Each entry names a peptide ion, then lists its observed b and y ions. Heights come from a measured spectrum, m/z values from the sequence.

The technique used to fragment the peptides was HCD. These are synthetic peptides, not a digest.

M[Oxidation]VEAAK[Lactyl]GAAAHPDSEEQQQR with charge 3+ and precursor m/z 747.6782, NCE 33
175.119	14	y1
247.111	38	b2
376.154	19	b3
447.191	11	b4
518.228	5	b5
558.749	6	y9 2+
559.295	7	y4
627.279	6	y10 2+
688.337	9	y5
698.316	5	y12 2+
762.345	28	y14 2+
862.403	23	y15 2+
897.922	27	y16 2+
904.412	21	y7
933.440	34	y17 2+
997.962	37	y18 2+
1019.439	6	y8
1047.496	8	y19 2+
1116.492	100	y9
1253.551	24	y10
1324.588	10	y11
1395.625	7	y12
1523.683	4	y14

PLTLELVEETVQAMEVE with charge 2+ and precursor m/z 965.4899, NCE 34
148.060	43	y1
211.144	64	b2
247.129	32	y2
312.192	20	b3
554.318	61	b5
667.403	100	b6
766.471	74	b7
895.513	53	b8
1024.556	41	b9
1683.851	29	b15

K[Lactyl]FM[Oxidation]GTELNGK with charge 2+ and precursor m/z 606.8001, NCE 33
147.113	40	y1
204.134	54	y2
318.177	58	y3
348.192	58	b2
431.261	32	y4
433.208	3	y8 2+
448.215	1	b7 2+
495.227	23	b3
506.742	7	y9 2+
552.249	2	b4
560.304	19	y5
653.296	4	b5
661.352	15	y6
718.373	100	y7
782.339	5	b6
865.408	89	y8
895.423	3	b7
1009.466	1	b8
1012.477	39	y9
1066.487	2	b9

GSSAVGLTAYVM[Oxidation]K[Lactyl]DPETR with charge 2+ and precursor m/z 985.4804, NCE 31
145.061	3	b2
175.119	33	y1
232.093	8	b3
276.167	23	y2
303.130	32	b4
402.198	11	b5
405.209	5	y3
459.220	10	b6
502.262	100	y4
617.289	28	y5
649.308	6	y10 2+
734.853	3	b14 2+
817.405	11	y6
869.938	3	y15 2+
907.452	6	b10
913.454	1	y16 2+
964.440	15	y7
1006.520	3	b11
1063.509	23	y8
1226.572	18	y9
1297.609	10	y10
1398.657	24	y11
1468.699	3	b14
1511.741	7	y12
1568.762	24	y13
1667.831	2	y14
1795.842	1	b17

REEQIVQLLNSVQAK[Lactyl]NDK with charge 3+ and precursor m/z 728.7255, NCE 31
147.113	14	y1
208.100	1	b3 2+
262.140	12	y2
272.130	2	b4 2+
288.653	1	y4 2+
328.672	15	b5 2+
376.183	20	y3
378.206	49	b6 2+
388.201	4	y6 2+
415.194	12	b3
442.235	39	b7 2+
498.777	27	b8 2+
538.273	6	y9 2+
543.252	39	b4
555.319	5	b9 2+
576.299	34	y4
594.815	10	y10 2+
647.336	33	y5
651.357	6	y11 2+
655.857	10	b11 2+
656.336	70	b5
705.391	2	b12 2+
755.405	45	b6
769.420	4	b13 2+
775.394	38	y6
821.462	2	y14 2+
874.463	23	y7
883.463	91	b7
961.495	31	y8
962.018	1	b16 2+
996.547	74	b8
1075.538	100	y9
1109.631	23	b9
1188.622	33	y10
1223.674	8	b10
1301.706	16	y11
1310.706	3	b11
1409.775	2	b12
1429.765	6	y12
1608.870	1	b14

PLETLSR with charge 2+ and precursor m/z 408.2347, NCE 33
175.119	24	y1
211.144	21	b2
262.151	5	y2
340.187	3	b3
375.235	6	y3
441.234	1	b4
476.283	37	y4
605.325	100	y5
718.409	89	y6

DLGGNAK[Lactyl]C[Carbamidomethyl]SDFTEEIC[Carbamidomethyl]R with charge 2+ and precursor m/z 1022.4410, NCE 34
175.119	100	y1
229.118	31	b2
343.161	20	b4
457.204	17	b5
528.241	58	b6
1701.721	51	y13

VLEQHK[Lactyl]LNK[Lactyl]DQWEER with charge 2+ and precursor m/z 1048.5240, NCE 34
175.119	27	y1
213.160	27	b2
304.162	25	y2
342.202	12	b3
433.204	11	y3
470.261	7	b4
607.320	29	b5
619.283	16	y4
747.342	52	y5
807.436	43	b6
813.897	41	y11 2+
862.369	24	y6
877.926	2	y12 2+
920.520	17	b7
942.448	9	y13 2+
998.990	9	y14 2+
1034.563	8	b8
1062.485	27	y7
1176.528	73	y8
1234.679	7	b9
1289.612	100	y9
1349.706	11	b10
1477.765	4	b11
1489.728	79	y10
1626.787	29	y11
1663.844	2	b12
1754.846	5	y12
1883.888	2	y13

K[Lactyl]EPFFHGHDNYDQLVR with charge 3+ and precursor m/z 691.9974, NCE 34
175.119	34	y1
274.187	8	y2
330.166	32	b2
387.271	6	y3
427.219	2	b3
515.330	48	y4
580.278	9	y9 2+
608.789	11	y10 2+
630.357	14	y5
641.286	2	b10 2+
677.318	40	y11 2+
750.853	31	y12 2+
793.420	10	y6
824.387	21	y13 2+
872.913	100	y14 2+
907.463	36	y7
937.434	5	y15 2+
1022.490	39	y8
1159.549	33	y9
1216.571	80	y10
1353.629	22	y11
1500.698	4	y12

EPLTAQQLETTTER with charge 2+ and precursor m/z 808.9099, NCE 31
175.119	100	y1
227.103	13	b2
304.162	6	y2
340.187	11	b3
405.209	91	y3
425.219	7	y7 2+
441.234	9	b4
506.257	14	y4
640.330	16	b6
695.862	2	y12 2+
736.347	56	y6
744.389	2	y13 2+
849.431	63	y7
881.473	1	b8
977.490	52	y8
1105.548	61	y9
1176.585	59	y10
1277.633	35	y11
1390.717	4	y12

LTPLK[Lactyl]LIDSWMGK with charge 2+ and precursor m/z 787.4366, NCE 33
147.113	13	y1
204.134	43	y2
215.139	21	b2
312.192	5	b3
335.175	35	y3
425.276	2	b4
521.254	14	y4
575.302	9	y9 2+
608.286	41	y5
625.392	6	b5
631.844	7	y10 2+
680.371	85	y11 2+
723.313	46	y6
730.895	6	y12 2+
738.476	3	b6
836.397	74	y7
949.481	100	y8
1149.597	86	y9
1262.681	27	y10
1359.734	47	y11

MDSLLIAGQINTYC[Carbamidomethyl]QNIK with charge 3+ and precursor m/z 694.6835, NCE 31
147.113	100	y1
247.075	65	b2
251.653	1	y4 2+
260.197	22	y2
331.668	6	y5 2+
334.107	67	b3
374.240	27	y3
413.200	19	y6 2+
447.191	29	b4
463.724	8	y7 2+
502.298	45	y4
520.745	1	y8 2+
560.275	48	b5
577.287	10	y9 2+
641.316	12	y10 2+
662.329	96	y5
669.827	3	y11 2+
673.359	44	b6
744.396	11	b7
801.417	8	b8
818.430	15	y14 2+
825.392	93	y6
926.440	64	y7
929.476	12	b9
1040.483	90	y8
1153.567	31	y9
1156.603	4	b11
1257.651	1	b12
1281.626	2	y10
1338.647	3	y11
1409.684	5	y12

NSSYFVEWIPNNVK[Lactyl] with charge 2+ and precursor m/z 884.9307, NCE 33
202.082	100	b2
289.114	22	b3
452.178	13	b4
536.277	6	y8 2+
599.246	16	b5
698.314	9	b6
1013.436	4	b8
1071.547	62	y8
1170.615	50	y9
1317.684	32	y10
1480.747	7	y11